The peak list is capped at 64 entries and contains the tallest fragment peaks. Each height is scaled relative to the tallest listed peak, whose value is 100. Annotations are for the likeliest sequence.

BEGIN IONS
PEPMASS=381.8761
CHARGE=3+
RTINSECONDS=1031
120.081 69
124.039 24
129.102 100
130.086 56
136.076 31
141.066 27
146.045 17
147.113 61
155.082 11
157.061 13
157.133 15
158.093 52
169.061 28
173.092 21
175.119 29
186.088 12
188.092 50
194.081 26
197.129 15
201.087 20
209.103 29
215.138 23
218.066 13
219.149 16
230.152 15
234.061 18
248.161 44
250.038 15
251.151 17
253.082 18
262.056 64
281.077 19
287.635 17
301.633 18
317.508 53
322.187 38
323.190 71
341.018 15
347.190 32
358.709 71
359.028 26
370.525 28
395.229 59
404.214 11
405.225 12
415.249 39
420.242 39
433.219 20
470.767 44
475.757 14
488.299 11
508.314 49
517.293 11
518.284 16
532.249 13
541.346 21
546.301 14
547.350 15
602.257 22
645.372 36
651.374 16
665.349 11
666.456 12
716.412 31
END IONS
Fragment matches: 147.11: y1; 248.16: y2; 395.23: y3; 508.31: y4; 645.37: y5; 323.19: y5^2; 716.41: y6; 358.71: y6^2; 415.25: y7^2; 186.09: b2; 129.10: y1-18; 130.09: y1-17; 230.15: y2-18; 470.77: y8-18^2; 169.06: b2-17; 158.09: a2; 322.19: LAH internal; 120.08: imm F
Top candidate: NAELAHIFTK
Conf.: high
Modifications: none | Elemental formula: C52H82N14O15 | Monoisotopic mass: 1142.6084 Da | Bonds covered: 8 of 9 | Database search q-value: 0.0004

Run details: The protease here was trypsin. Acquisition: HCD on Q Exactive HF.